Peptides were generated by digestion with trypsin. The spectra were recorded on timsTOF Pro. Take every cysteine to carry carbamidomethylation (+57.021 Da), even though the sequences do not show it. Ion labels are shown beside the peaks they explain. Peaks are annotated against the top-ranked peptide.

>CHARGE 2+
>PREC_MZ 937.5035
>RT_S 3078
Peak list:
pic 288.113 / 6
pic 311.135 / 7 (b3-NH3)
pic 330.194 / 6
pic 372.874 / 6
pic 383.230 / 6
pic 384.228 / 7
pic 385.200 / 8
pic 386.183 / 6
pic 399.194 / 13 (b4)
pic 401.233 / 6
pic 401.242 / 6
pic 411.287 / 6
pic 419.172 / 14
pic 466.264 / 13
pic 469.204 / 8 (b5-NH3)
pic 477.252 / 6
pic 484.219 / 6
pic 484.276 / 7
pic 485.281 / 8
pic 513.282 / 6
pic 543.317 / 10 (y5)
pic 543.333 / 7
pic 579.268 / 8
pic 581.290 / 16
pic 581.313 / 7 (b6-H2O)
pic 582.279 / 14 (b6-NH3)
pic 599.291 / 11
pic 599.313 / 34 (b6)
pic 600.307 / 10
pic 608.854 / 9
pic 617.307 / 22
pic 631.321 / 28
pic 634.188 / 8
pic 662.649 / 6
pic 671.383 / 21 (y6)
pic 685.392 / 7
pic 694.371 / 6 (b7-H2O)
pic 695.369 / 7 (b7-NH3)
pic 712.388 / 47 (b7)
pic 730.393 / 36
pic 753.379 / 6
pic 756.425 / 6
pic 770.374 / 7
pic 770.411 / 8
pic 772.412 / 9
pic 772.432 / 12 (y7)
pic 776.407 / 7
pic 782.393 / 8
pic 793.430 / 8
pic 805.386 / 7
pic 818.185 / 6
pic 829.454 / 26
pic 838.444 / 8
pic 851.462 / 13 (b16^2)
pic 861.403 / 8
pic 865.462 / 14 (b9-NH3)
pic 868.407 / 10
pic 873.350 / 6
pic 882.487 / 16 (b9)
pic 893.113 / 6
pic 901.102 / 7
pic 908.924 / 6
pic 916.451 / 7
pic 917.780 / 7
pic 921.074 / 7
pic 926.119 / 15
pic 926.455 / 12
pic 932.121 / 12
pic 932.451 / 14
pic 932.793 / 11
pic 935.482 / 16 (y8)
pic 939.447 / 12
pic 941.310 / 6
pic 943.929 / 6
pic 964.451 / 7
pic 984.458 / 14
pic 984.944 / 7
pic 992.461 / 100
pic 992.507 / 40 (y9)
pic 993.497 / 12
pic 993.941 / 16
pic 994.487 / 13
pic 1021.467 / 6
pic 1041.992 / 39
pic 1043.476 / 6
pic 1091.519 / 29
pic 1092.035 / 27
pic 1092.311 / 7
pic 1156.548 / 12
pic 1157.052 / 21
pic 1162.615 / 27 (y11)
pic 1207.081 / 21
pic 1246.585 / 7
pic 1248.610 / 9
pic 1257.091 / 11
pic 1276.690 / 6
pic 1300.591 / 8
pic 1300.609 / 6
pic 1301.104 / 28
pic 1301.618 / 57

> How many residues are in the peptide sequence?
Length: 18 residues.

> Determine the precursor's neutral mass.
M = (m/z − 1.00728) × 2 = 1872.992 Da.

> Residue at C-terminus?
Glycine, i.e. G.

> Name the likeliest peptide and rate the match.
* VNNASLIGLGYTQTLRPG	near certain

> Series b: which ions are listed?
b4, b6, b7, b9 and b16.

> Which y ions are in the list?
y5, y6, y7, y8, y9 and y11.

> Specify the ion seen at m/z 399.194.
m/z 399.194 = b4; the first 4 residues (VNNA), charge 1+.